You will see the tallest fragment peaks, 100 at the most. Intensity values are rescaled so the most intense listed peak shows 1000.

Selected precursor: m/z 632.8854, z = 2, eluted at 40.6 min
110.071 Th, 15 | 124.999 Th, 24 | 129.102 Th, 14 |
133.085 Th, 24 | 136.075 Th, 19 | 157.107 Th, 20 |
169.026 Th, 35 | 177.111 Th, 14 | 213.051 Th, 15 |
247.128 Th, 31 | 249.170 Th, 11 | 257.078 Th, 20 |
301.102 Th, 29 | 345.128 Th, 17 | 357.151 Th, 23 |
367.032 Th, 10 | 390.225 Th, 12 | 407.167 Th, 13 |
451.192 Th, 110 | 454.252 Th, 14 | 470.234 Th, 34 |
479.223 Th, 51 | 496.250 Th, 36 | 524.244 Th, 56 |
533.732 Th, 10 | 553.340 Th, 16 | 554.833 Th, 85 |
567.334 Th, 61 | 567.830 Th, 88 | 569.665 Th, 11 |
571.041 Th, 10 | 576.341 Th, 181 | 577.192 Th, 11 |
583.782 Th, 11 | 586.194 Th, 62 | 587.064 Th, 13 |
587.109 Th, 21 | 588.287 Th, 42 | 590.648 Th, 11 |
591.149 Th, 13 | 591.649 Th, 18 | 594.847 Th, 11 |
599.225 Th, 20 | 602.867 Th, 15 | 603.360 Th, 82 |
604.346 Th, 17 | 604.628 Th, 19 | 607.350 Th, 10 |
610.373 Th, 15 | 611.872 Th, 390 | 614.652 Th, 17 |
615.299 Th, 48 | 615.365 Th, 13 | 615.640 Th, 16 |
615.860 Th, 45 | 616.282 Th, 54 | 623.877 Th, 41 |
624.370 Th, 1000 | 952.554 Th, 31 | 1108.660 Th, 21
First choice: RRFYRQLLL
Assignment confidence: 95%
Other candidates: nothing close
PTMs: none; Precursor mass error: -0.1 ppm; Intensity explained: 40%; Bonds covered: 5 of 8; Organism: Homo sapiens; Residues whose order the peaks leave open: F3-R5
Annotation:
136.08: Y immonium
390.23: b5^2+
454.25: b6^2+
554.83: y8^2+
567.33: b8^2+
623.88: parent-18^2+
624.37: parent-17^2+
952.55: y7
1108.66: y8

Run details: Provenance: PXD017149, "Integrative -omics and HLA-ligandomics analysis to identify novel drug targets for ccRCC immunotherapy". The sample material stems from Homo sapiens. Sample details: material: tumor tissue; clinical group: clear cell renal cell carcinoma; extract: HLA class I peptides (W6/32 immunoprecipitation). Digestion protocol: none (no protease). MS2 spectra: HCD, acquired on LTQ Orbitrap.